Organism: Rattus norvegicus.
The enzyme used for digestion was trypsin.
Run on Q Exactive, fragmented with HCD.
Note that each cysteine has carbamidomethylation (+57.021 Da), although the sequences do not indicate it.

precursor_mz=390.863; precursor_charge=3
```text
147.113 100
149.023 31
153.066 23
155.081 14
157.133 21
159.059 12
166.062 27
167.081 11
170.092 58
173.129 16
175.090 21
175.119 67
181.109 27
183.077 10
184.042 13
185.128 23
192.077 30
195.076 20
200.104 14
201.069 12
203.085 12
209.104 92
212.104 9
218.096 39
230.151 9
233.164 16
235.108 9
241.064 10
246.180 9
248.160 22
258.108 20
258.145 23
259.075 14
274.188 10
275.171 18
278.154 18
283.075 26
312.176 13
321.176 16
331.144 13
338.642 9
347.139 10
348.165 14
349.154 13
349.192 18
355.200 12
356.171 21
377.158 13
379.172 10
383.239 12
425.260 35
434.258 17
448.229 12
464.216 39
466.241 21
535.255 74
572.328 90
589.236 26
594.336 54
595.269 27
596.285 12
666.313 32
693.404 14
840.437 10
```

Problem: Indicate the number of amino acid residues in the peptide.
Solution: It contains 10 residues.

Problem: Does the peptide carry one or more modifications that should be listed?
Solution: Yes. To be listed: oxidation on M4.

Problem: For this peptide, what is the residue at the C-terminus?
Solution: Lysine, written K.

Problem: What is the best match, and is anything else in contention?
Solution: MAQM[Oxidation]VPNHVK
Confidence: 0.98
Could also be: n/a

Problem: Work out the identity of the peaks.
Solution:
mz,ion
147.113,y1
246.180,y2
383.239,y3
594.336,y5
693.404,y6
840.437,y7
203.085,b2
331.144,b3
175.090,a2

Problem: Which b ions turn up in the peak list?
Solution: b2 and b3.

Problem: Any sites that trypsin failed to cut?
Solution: There are none.

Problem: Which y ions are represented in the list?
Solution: y1, y2, y3, y5, y6 and y7.

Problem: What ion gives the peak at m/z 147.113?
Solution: m/z 147.113 corresponds to y1, i.e. the last residue (K), charge 1+.